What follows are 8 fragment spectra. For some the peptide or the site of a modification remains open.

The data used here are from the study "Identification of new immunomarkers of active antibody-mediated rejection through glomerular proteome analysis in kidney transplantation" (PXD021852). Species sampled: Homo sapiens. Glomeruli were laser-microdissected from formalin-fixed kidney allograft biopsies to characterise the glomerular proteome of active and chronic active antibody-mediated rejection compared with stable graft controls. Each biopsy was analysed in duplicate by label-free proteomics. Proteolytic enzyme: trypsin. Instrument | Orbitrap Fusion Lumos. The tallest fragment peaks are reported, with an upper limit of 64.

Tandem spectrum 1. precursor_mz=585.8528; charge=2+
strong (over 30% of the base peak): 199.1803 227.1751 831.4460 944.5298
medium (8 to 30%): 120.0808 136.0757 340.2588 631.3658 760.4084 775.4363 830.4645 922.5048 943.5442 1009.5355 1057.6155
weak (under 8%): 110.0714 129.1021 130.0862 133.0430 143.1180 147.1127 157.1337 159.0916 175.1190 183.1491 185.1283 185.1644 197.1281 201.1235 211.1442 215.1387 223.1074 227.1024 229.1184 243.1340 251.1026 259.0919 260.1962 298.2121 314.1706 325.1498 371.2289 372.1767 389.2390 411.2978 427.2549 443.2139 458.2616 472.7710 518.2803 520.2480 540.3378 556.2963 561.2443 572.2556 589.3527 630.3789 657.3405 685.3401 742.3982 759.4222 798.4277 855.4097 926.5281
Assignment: ILLAELEQ(+0.98)LK
Estimated confidence: near certain
Alternatives: none
Modifications: deamidation on Q8
Source protein: Vimentin (VIM, P08670)
Order not shown by the fragments: none
Explained peaks:
944.5298: y8
199.1803: a2
227.1751: b2
831.4460: y7
760.4084: y6
1057.6155: y9
631.3658: y5
340.2588: b3
518.2803: y4
314.1706: int LAE
147.1127: y1
260.1962: y2
185.1283: int LA
129.1021: y1-H2O
157.1337: int LA-CO
427.2549: int LLAE
389.2390: y3
742.3982: y6-H2O
372.1767: int ELE
298.2121: int LLA
371.2289: y3-H2O
130.0862: y1-NH3
443.2139: int AELE
259.0919: int EQ(+0.98)
243.1340: int EL
215.1387: int EL-CO
411.2978: b4
472.7710: y8++
540.3378: b5

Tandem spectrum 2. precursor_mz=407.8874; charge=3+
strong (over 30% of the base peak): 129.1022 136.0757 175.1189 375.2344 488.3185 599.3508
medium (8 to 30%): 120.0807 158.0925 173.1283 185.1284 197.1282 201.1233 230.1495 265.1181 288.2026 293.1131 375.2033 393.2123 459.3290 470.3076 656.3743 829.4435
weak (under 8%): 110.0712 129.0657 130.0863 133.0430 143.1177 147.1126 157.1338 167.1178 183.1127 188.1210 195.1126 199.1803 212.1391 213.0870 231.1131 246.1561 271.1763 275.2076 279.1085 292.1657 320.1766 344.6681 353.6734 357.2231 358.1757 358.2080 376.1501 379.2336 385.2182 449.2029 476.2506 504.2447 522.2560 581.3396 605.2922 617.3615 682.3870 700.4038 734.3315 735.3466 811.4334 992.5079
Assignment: TKYETE(-18.01)LSLR
Estimated confidence: toss-up
Alternatives: TKYET(-18.01)ELSLR - long shot
The doubt is over which residue is modified.
Explained peaks under the best match:
375.2344: y3
599.3508: y5
175.1189: y1
136.0757: Y immonium
488.3185: y4
470.3076: y4-H2O
288.2026: y2
265.1181: int YE-CO
230.1495: b2
173.1283: int LS-CO
201.1233: int LS
829.4435: y7
375.2033: b3-H2O
158.0925: y1-NH3
293.1131: int YE
393.2123: b3
212.1391: b2-H2O
700.4038: y6
734.3315: b6
682.3870: y6-H2O
605.2922: b5-H2O
357.2231: y3-H2O
581.3396: y5-H2O
811.4334: y7-H2O
504.2447: b4-H2O
992.5079: y8
522.2560: b4
188.1210: y3++
271.1763: y2-NH3
213.0870: int TE(-18.01)
183.1127: int LS-H2O
358.2080: y3-NH3
292.1657: int KY

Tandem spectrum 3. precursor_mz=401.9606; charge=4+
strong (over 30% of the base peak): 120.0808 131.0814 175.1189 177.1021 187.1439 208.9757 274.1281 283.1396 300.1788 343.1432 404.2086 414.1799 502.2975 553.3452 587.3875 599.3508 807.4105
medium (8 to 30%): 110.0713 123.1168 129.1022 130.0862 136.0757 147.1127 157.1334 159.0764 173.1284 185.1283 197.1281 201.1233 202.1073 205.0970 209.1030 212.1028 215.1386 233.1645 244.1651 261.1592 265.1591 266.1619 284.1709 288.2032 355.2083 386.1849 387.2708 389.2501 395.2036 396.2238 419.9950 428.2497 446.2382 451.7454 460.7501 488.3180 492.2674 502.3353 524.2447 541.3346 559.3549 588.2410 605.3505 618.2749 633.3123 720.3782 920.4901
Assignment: MPNALSALSDLHAHK
Estimated confidence: near certain
Alternatives: none
Modifications: none
Source protein: Hemoglobin subunit alpha (HBA1, P69905)
Order not shown by the fragments: M1-N3, L5-A7
Explained peaks:
414.1799: b4
807.4105: y7
283.1396: int PNA
343.1432: b3
404.2086: y7++
386.1849: a4
460.7501: y8++
129.1022: y1-H2O
605.3505: y5
147.1127: y1
355.2083: y3
130.0862: y1-NH3
110.0713: H immonium
492.2674: y4
720.3782: y6
284.1709: y2
395.2036: y7-H2O++
920.4901: y8
451.7454: y8-H2O++
266.1619: y2-H2O
396.2238: int PNAL

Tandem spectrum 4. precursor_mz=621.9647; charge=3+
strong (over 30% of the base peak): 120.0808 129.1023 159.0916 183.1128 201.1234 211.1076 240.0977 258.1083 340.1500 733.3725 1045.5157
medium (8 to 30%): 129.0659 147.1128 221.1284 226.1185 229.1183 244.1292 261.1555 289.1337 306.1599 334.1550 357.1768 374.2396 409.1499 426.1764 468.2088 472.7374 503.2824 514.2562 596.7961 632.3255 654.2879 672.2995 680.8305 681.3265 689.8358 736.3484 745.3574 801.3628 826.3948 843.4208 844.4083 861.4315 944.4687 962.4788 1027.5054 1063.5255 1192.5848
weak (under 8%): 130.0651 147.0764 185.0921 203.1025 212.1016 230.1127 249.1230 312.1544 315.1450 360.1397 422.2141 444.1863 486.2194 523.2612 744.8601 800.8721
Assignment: unknown

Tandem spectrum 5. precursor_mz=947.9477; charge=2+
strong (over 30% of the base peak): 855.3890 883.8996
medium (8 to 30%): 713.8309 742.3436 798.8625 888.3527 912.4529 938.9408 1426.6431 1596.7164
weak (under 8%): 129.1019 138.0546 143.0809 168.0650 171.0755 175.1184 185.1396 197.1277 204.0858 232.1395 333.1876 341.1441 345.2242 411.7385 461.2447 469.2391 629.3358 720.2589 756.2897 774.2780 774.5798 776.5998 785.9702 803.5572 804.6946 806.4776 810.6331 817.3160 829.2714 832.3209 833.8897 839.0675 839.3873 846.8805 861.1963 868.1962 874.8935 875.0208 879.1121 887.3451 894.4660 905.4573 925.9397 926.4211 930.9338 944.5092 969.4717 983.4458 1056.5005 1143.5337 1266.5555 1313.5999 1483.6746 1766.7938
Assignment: KGP(+15.99)P(+15.99)GP(+15.99)P(+15.99)GSSGP(+15.99)P(+15.99)GPAGATGR
Estimated confidence: likely
Alternatives: none
Explained peaks:
855.3890: y19++
883.8996: y20++
713.8309: y16++
938.9408: precursor-H2O++
1426.6431: y16
1596.7164: y18
798.8625: y18++
742.3436: y17++
912.4529: y10
969.4717: y11
1056.5005: y12
1313.5999: y15
1483.6746: y17
171.0755: int GP(+15.99)
874.8935: y20-H2O++
175.1184: y1
469.2391: b5
341.1441: int GP(+15.99)P(+15.99)G
839.3873: b9
926.4211: b10
629.3358: y7
143.0809: int GP(+15.99)-CO
1766.7938: y20
232.1395: y2
983.4458: b11
333.1876: y3
1266.5555: b14
846.8805: y19-NH3++
1143.5337: y13
461.2447: y5

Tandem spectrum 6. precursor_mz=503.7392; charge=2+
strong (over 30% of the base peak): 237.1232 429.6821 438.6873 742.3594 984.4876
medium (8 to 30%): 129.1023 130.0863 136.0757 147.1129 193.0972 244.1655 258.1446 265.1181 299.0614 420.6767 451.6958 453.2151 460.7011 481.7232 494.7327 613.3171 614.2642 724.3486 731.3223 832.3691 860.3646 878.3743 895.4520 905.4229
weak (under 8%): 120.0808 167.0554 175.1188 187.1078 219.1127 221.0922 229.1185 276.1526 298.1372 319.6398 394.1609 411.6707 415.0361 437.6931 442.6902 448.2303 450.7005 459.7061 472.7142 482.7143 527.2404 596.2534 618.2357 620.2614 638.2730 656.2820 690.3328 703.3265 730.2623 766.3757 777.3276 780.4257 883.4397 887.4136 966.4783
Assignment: TYETTLEK + a sodium ion in place of a proton (+21.982 Da) (site open)
Estimated confidence: very likely
Alternatives: none
Source protein: Albumin (ALB, P02768)
Explained peaks:
237.1232: a2
742.3594: y6
905.4229: y7
860.3646: b7
147.1129: y1
613.3171: y5
129.1023: y1-H2O
265.1181: b2
724.3486: y6-H2O
136.0757: Y immonium
130.0863: y1-NH3
494.7327: precursor-H2O++
832.3691: a7
453.2151: y7++
596.2534: b5
298.1372: y2
887.4136: y7-H2O
394.1609: b3

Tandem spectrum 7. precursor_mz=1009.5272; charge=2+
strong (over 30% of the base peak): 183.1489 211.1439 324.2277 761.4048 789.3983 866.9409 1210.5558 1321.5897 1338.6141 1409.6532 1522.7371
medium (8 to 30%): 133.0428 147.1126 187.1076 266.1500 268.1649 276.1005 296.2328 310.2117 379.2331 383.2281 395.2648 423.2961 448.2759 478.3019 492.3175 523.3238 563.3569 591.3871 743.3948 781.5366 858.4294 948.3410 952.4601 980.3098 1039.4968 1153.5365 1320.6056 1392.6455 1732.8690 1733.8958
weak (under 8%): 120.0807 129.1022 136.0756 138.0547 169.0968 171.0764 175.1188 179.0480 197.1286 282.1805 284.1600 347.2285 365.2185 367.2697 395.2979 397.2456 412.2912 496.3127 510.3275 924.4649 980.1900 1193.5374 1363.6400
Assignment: VSVPLIAQGNS(+27.99)YPSETTVK
Estimated confidence: toss-up
Alternatives: VSVPLIAQGNSYPS(+27.99)ETTVK - long shot
The doubt is over which residue is modified.
Source protein: Laminin subunit gamma-1 (LAMC1, P11047)
Explained peaks under the best match:
1409.6532: y13
211.1439: int PL
1210.5558: y11
324.2277: int PLI
866.9409: y16++
183.1489: int PL-CO
1338.6141: y12
761.4048: y7
1321.5897: y12-NH3
1522.7371: y14
395.2648: int PLIA
1732.8690: y16
523.3238: int PLIAQ
1153.5365: y10
1039.4968: y9
448.2759: y4
268.1649: b3-H2O
423.2961: int VPLI
1320.6056: y12-H2O
147.1126: y1
743.3948: y7-H2O
591.3871: b6-H2O
858.4294: y16-NH3++
478.3019: b5-H2O
187.1076: b2
310.2117: int VPL
266.1500: int SVP-H2O
383.2281: b4
924.4649: y8
197.1286: int VP
347.2285: y3
284.1600: int SVP
397.2456: int SVPL
136.0756: Y immonium
365.2185: b4-H2O
1193.5374: y11-NH3
169.0968: b2-H2O
129.1022: y1-H2O
496.3127: b5

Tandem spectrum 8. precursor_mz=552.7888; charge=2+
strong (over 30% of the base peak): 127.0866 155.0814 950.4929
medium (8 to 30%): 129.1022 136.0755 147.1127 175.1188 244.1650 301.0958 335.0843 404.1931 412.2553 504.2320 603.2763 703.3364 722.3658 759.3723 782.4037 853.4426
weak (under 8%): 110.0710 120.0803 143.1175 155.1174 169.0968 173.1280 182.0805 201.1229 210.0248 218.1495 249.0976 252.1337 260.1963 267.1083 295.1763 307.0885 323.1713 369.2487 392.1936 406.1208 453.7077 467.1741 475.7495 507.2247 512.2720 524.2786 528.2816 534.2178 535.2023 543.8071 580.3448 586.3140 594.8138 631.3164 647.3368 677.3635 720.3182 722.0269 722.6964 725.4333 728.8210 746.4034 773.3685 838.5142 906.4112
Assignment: GPPASS(+27.99)PAPAPK
Estimated confidence: very likely
Alternatives: none
Modifications: formylation on S6
Source protein: Zyxin (ZYX, Q15942)
Order not shown by the fragments: S5-S6, P7-A8, P9-A10
Explained peaks:
950.4929: y10
127.0866: a2
155.0814: b2
129.1022: y1-H2O
782.4037: y8
853.4426: y9
147.1127: y1
412.2553: y4
244.1650: y2
252.1337: b3
580.3448: y6
323.1713: b4
677.3635: y7-H2O
475.7495: y10++
524.2786: y11++
392.1936: b5-H2O
507.2247: b6-H2O
169.0968: int PA
295.1763: a4